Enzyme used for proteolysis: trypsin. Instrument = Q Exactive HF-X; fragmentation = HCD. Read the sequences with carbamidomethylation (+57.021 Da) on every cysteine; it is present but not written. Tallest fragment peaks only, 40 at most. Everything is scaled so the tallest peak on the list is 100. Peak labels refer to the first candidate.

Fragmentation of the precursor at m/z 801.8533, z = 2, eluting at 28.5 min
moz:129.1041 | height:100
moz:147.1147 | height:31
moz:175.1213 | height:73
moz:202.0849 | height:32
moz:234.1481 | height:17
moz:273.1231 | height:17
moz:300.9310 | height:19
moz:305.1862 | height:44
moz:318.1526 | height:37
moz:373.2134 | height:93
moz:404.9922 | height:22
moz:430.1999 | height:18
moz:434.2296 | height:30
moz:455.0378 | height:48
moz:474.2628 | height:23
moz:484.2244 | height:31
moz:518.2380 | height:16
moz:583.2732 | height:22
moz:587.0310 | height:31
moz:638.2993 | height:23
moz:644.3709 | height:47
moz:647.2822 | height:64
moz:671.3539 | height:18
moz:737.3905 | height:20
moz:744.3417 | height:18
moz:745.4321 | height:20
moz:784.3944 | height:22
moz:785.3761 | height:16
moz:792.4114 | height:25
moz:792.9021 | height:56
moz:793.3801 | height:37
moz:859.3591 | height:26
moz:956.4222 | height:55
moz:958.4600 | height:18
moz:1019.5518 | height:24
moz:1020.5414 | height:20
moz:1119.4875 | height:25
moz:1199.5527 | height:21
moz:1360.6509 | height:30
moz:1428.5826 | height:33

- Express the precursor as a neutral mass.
  Applying (m/z − 1.00728) × 2 yields 1601.692 Da.

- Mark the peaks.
  y1 175.1213
y4 518.2380
y5 647.2822
y7 859.3591
y9 1119.4875
y10^2 638.2993
b4 484.2244
b6 744.3417
b8 956.4222
b12 1428.5826
y2-NH3 273.1231

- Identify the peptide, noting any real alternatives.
  [-17.0265]-QSERPYPDENNDR 99%
Likely interfering peptide: KIEENNETPIEGTK (2+), giving y1 147.1147, y3 305.1862, y4 434.2296, y6 644.3709, b8 958.4600